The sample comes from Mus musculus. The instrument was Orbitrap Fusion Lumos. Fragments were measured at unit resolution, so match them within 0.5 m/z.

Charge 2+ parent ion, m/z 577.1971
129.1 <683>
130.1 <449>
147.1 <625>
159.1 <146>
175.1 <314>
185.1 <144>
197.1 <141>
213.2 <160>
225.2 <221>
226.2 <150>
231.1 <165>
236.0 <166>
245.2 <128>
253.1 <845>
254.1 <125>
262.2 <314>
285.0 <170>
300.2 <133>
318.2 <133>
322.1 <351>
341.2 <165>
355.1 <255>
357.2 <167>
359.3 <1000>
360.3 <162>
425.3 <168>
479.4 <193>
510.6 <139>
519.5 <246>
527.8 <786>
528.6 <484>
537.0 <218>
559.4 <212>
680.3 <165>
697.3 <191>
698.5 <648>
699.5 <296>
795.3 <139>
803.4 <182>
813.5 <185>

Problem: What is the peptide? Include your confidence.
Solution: DHS(+79.97)MEDPDK
Reliability: secure

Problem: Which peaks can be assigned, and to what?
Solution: 147.1 y1; 262.2 y2; 359.3 y3; 253.1 b2; 680.3 b5; 795.3 b6; 129.1 y1-H2O; 245.2 y2-NH3; 803.4 y7-H3PO4; 322.1 b3-H3PO4; 697.3 b6-H3PO4; 225.2 a2; 527.8 p-H3PO4 2+; 360.3 y3 isotope

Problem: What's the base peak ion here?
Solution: Identity of m/z 359.3: y3 - the last 3 residues (PDK), charge 1+.

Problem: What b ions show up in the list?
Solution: b2, b5 and b6.

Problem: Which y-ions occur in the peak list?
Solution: y1, y2 and y3.

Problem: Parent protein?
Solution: (E3-independent) E2 ubiquitin-conjugating enzyme UBE2O (Ube2o, Q6ZPJ3), residues 404 to 412.